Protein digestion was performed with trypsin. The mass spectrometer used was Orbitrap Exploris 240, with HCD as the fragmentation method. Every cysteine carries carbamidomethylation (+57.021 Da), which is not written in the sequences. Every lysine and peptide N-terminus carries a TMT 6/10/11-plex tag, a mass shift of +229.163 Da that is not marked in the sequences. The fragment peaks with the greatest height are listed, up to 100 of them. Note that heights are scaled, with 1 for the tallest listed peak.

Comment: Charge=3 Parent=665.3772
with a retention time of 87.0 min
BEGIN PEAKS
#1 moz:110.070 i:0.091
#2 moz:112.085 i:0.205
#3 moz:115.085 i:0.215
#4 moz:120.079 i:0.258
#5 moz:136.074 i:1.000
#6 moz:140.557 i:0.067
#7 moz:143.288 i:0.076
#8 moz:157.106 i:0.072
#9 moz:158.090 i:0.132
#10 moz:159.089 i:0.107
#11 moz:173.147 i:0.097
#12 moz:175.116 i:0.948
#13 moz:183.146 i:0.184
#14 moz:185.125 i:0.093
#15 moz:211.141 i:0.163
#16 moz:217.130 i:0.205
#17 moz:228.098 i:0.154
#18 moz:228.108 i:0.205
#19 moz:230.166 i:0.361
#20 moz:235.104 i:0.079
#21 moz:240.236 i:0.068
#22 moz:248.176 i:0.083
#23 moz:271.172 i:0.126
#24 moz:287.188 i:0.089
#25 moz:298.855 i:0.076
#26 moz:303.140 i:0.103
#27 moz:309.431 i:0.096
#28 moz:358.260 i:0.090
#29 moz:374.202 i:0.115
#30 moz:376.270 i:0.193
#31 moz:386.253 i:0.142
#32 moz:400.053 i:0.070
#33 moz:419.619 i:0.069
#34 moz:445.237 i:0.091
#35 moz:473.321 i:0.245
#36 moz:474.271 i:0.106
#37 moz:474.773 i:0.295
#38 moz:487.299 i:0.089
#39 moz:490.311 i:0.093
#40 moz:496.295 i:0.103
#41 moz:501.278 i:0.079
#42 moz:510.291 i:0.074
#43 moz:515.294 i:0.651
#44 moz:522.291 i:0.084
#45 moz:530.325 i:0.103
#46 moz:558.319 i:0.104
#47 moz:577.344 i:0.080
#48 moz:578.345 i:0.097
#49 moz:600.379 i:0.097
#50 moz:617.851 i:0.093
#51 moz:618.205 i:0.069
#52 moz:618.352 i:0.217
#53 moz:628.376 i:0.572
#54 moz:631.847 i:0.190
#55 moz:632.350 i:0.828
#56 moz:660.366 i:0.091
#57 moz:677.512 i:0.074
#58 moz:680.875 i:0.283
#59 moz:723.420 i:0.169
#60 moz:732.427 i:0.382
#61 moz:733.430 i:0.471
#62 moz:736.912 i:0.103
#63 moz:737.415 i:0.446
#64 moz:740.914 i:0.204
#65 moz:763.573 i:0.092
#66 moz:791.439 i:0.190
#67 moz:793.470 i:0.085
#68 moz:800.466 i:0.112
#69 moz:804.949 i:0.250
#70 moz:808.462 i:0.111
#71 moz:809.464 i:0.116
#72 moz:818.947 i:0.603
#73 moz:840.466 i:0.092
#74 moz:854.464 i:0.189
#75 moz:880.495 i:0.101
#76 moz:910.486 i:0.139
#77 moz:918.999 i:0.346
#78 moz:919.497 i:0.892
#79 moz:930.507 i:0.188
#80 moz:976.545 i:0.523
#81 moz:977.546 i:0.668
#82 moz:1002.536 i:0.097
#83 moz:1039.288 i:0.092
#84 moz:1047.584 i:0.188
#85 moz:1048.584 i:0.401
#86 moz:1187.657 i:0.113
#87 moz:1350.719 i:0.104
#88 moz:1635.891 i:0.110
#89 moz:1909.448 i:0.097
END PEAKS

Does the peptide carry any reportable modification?
No, none.

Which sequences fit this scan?
GVELYRAPFPLYALR
Confidence: high

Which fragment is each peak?
175.116  y(1)+
522.291  y(4)+
732.427  y(6)+
976.545  y(8)+
1047.584  y(9)+
854.464  y(14)++
287.188  b(1)+
386.253  b(2)+
515.294  b(3)+
628.376  b(4)+
791.439  b(5)+
474.271  b(6)++
558.319  b(8)++
631.847  b(9)++
736.912  b(11)++
1635.891  b(12)+
157.106  y(1)-H2O+
158.090  y(1)-NH3+
271.172  y(2)-NH3+
618.352  y(5)-NH3+
930.507  b(6)-NH3+
501.278  b(7)-NH3++
358.260  a(2)+
487.299  a(3)+
600.379  a(4)+
374.202  int(PLY)
445.237  int(PLYA)
112.085  immonium R-NH3
120.079  immonium F
136.074  immonium Y
230.166  cleaved tag

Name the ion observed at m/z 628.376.
Ion: b(4)+. m/z: 628.376. Corresponds to the first 4 residues (GVEL), charge 1+.

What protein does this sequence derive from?
Guanine nucleotide-exchange factor SEC12 (Preb, Q9WUQ2), residues 6 to 20.

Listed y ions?
y1, y4, y6, y8, y9 and y14.